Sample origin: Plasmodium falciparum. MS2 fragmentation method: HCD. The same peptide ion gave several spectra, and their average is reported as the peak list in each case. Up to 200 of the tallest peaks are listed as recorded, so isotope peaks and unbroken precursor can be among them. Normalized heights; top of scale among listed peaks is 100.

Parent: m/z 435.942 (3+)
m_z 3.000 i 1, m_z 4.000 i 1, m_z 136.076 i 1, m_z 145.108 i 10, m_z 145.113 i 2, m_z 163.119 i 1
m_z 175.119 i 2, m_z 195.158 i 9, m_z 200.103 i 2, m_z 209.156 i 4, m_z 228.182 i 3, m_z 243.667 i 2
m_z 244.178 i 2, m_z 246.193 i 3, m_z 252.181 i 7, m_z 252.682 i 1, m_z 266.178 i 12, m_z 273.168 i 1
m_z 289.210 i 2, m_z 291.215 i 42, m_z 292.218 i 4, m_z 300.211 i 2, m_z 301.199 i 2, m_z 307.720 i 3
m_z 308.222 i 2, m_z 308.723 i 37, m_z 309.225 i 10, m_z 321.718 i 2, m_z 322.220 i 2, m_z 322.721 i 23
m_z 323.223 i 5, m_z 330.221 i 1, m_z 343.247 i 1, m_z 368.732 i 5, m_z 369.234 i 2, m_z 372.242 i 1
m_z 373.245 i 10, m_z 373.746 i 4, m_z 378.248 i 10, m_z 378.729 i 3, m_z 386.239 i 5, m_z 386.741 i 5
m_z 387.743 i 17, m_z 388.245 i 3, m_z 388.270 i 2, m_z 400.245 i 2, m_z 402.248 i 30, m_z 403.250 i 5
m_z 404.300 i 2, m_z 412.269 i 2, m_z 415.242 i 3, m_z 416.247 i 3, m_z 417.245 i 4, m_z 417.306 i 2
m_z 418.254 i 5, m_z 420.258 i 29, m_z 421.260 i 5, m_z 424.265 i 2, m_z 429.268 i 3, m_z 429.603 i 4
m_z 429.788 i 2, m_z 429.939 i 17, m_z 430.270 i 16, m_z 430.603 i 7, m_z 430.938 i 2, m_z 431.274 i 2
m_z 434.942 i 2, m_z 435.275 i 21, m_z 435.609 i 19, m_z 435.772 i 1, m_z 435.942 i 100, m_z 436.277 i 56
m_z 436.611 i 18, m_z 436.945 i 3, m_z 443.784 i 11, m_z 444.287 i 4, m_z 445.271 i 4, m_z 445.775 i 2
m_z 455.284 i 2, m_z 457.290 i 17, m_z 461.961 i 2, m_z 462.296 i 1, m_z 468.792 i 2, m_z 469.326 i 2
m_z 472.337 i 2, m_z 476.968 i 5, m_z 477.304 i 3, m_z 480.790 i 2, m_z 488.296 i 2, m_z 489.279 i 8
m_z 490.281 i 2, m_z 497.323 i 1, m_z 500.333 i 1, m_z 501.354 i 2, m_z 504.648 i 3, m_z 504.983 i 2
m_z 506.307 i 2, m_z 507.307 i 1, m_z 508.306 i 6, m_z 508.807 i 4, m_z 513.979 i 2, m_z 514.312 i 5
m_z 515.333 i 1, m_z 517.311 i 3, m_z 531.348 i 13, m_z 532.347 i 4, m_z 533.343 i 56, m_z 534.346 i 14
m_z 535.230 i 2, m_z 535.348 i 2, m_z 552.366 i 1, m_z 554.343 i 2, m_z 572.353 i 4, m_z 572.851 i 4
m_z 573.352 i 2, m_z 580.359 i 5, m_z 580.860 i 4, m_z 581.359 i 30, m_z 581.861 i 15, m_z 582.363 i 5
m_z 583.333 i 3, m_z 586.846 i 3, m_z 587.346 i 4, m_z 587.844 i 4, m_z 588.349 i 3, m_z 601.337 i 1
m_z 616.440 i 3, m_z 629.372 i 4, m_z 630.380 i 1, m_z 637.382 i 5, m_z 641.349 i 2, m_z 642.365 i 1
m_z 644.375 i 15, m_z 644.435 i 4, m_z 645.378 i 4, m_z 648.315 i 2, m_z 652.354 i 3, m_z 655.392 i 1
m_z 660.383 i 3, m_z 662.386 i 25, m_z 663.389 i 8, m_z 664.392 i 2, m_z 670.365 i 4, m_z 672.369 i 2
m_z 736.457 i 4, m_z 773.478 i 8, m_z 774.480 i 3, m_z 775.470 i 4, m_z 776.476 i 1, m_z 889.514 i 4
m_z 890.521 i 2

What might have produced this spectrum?
(itraq4)-K(itraq4)NLELEK(itraq4)
Confidence: firm

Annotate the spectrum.
y1: 291.215
y2: 420.258
y3: 533.343
y4: 662.386
y5: 775.470
y6: 889.514
b1: 417.306
b1(2+): 209.156
b2: 531.348
b2(2+): 266.178
b3: 644.435
b3(2+): 322.721
b4: 773.478
b5(2+): 443.784
b6(2+): 508.306
y2-H2O: 402.248
y3-H2O: 515.333
y4-H2O: 644.375
b4-NH3(2+): 378.729
a3: 616.440
precursor-H2O(3+): 429.939
precursor(3+): 435.942
intact tag: 145.108
y1+i: 292.218
b3(2+)+i: 323.223
y2-H2O+i: 403.250
y2+i: 421.260
precursor-H2O(3+)+i: 430.270
precursor-H2O(3+)+2i: 430.603
precursor-H2O(3+)+3i: 430.938
precursor(3+)+i: 436.277
precursor(3+)+2i: 436.611
precursor(3+)+3i: 436.945
b5(2+)+i: 444.287
b6(2+)+i: 508.807
b2+i: 532.347
y3+i: 534.346
y3+2i: 535.348
y4-H2O+i: 645.378
y4+i: 663.389
y4+2i: 664.392
b4+i: 774.480
y5+i: 776.476
y6+i: 890.521

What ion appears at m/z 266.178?
The peak at m/z 266.178 is b2(2+): the first 2 residues (KN), charge 2+.

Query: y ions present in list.
y1, y2, y3, y4, y5 and y6.